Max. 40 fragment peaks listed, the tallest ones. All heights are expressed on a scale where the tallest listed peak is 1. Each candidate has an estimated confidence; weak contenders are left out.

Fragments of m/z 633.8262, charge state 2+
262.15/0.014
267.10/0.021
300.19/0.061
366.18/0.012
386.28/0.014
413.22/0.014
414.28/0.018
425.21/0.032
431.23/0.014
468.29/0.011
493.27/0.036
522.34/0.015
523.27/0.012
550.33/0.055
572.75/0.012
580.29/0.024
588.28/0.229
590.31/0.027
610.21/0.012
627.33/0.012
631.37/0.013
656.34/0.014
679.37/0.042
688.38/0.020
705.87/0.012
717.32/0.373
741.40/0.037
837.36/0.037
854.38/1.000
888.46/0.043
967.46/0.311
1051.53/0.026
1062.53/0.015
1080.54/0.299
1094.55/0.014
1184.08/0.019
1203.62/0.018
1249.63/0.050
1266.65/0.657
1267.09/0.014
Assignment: SVLIHEYYSR
Estimated confidence: near certain
Calculated monoisotopic mass: 1265.6404 Da | Intensity explained: 88% | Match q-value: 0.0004 | Protein's organism: Mus musculus | Neutral mass: 1265.638 Da | Residues whose order the peaks leave open: S9-R10
Peak assignments: [(262.15, "y2"), (300.19, "b3"), (425.21, "y3"), (493.27, "LIHE internal"), (522.34, "a5"), (550.33, "b5"), (588.28, "y4"), (590.31, "y9++"), (679.37, "b6"), (717.32, "y5"), (837.36, "y6-NH3"), (854.38, "y6"), (967.46, "y7"), (1062.53, "y8-H2O"), (1080.54, "y8"), (1266.65, "parent")]

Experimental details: Origin (species): Mus musculus. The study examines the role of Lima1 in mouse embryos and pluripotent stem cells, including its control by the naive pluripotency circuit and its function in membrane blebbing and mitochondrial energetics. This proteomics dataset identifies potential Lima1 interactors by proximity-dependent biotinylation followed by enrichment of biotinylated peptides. Sample details: treatment: proximity-dependent biotinylation of Lima1 interactors; extract: anti-biotin antibody enrichment of biotinylated peptides. The digestion used trypsin. Run on timsTOF Pro. Multiply charged fragments may be listed at their singly charged m/z, since the data were charge-deconvoluted.